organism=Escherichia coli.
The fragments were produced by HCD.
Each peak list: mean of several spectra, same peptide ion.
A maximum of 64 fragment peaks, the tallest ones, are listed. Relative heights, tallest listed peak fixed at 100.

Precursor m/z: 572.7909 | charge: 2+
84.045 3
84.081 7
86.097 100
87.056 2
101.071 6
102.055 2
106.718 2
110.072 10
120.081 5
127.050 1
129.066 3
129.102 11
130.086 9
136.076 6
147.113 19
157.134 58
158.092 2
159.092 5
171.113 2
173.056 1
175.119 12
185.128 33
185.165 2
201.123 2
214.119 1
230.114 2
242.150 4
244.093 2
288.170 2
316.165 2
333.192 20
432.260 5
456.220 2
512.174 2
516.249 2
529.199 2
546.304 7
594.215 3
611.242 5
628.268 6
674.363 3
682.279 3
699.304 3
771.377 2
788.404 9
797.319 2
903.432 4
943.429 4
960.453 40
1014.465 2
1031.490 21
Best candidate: LAGDNQNVWK - 99%
PTMs: none | Elemental formula: C50H77N15O16 | Calculated monoisotopic mass: 1143.5673 Da | Share of listed intensity explained: 84% | Protein: Putative oxidoreductase YgfK (ygfK, Q46811)
Fragment ions:
84.045 3 imm(Q-17)
84.081 7 imm(K-17)
86.097 100 imm(L/I)
87.056 2 imm(N)
101.071 6 imm(Q)
102.055 2 ?
106.718 2 ?
110.072 10 ?
120.081 5 ?
127.050 1 ?
129.066 3 int AG
129.102 11 y1-18
130.086 9 y1-17
136.076 6 ?
147.113 19 y1
157.134 58 a2
158.092 2 ?
159.092 5 imm(W)
171.113 2 ?
173.056 1 int GD
175.119 12 ?
185.128 33 b2
185.165 2 ?
201.123 2 ?
214.119 1 int NV
230.114 2 ?
242.150 4 b3
244.093 2 int AGD
288.170 2 ?
316.165 2 y2-17
333.192 20 y2
432.260 5 y3
456.220 2 int NQNV
512.174 2 ?
516.249 2 y9^2
529.199 2 ?
546.304 7 y4
594.215 3 ?
611.242 5 ?
628.268 6 ?
674.363 3 y5
682.279 3 ?
699.304 3 ?
771.377 2 y6-17
788.404 9 y6
797.319 2 ?
903.432 4 y7
943.429 4 y8-17
960.453 40 y8
1014.465 2 y9-17
1031.490 21 y9